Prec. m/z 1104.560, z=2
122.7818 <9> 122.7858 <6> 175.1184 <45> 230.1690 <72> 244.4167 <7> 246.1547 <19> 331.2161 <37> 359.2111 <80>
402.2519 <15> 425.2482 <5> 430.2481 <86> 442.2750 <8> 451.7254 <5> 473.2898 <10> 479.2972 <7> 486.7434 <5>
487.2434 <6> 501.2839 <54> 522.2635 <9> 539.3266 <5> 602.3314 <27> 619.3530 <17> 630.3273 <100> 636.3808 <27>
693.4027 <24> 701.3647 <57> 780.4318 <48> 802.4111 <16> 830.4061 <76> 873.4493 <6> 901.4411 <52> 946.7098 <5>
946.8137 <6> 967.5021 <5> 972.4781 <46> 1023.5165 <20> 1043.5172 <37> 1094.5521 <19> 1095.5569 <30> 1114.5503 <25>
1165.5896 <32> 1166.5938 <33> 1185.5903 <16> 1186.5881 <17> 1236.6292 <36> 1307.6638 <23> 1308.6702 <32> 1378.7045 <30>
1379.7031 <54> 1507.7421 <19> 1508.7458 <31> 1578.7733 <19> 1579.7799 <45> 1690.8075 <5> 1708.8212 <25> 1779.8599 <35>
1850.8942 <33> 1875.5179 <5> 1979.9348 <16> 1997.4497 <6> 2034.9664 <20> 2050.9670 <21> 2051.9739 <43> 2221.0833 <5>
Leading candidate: [TMT6plex]-EAAEAEAAAAAGGESGPPPVAR
Certainty: 99%
Lower-ranked matches: none found
Calculated monoisotopic mass: 2207.1021 Da
Bonds covered: 18 of 21
Species: Chlamydomonas reinhardtii
Peak labels:
| m/z | ion |
|---|---|
| 630.3273 | b4 |
| 430.2481 | b2 |
| 359.2111 | b1 |
| 830.4061 | b6 |
| 230.1690 | cleaved tag |
| 701.3647 | b5 |
| 501.2839 | b3 |
| 901.4411 | b7 |
| 780.4318 | y8 |
| 972.4781 | b8 |
| 175.1184 | y1 |
| 1043.5172 | b9 |
| 331.2161 | a1 |
| 1236.6292 | y14 |
| 1166.5938 | y13 isotope |
| 1308.6702 | y15 isotope |
| 1165.5896 | y13 |
| 1508.7458 | y17 isotope |
| 1378.7045 | y16 |
| 1095.5569 | precursor-H2O++ |
| 636.3808 | y6 |
| 602.3314 | a4 |
| 1114.5503 | b10 |
| 693.4027 | y7 |
| 1307.6638 | y15 |
| 1023.5165 | y11 |
| 1578.7733 | y18 |
| 1507.7421 | y17 |
| 1094.5521 | y12 |
| 246.1547 | y2 |
| 619.3530 | y6-NH3 |
| 1186.5881 | b11 isotope |
| 802.4111 | a6 |
| 1185.5903 | b11 |
| 402.2519 | a2 |
| 473.2898 | a3 |
| 442.2750 | y4 |
| 873.4493 | a7 |
| 425.2482 | y4-NH3 |
| 539.3266 | y5 |
| 1690.8075 | y19-NH3 |

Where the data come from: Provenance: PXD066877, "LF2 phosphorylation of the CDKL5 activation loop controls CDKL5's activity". Source organism: Chlamydomonas reinhardtii. Flagella proteins separated by SDS-PAGE, in-gel trypsin digestion, TMT 6-plex labelling, high-pH reversed-phase fractionation (8 fractions) or Fe-NTA phosphopeptide enrichment; nanoLC C18 on Q Exactive Plus or Orbitrap Fusion. The digesting enzyme was trypsin. Acquired with HCD fragmentation.